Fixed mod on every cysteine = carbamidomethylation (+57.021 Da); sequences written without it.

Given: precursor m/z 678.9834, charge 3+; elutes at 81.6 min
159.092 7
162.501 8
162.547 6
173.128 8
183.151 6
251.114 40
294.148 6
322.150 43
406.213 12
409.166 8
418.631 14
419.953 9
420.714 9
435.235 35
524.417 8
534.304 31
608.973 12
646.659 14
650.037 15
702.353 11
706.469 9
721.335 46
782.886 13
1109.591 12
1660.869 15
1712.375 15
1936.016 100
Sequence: [Acetyl]-AHALVKQES[Phospho]VEWEMQK, probable
Modified residues: acetylation on the N-terminus and phosphorylation on S9 | Chemical formula: C86H136N23O30PS | Intensity explained: 42% | Cleavages seen: 6 of 15 | Source protein: NADP-dependent malic enzyme, mitochondrial-like (LOC113059776, A0A6P6LL17) | Position in protein: 2-17 | Observed mass: 2033.928 Da
Fragment matches: 159.092 -> W immonium, 251.114 -> b2, 322.150 -> b3, 406.213 -> y3, 435.235 -> b4, 534.304 -> b5, 721.335 -> y5

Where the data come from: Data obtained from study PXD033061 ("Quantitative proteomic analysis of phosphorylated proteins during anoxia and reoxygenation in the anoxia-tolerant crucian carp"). Source species: Carassius carassius. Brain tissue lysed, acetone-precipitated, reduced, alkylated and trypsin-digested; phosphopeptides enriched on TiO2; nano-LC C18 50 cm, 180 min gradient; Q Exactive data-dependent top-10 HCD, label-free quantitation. Sample conditions: material: brain; extract: phosphopeptides (TiO2 enrichment). The peptides come from proteins digested with trypsin. The peptides were measured on Q Exactive.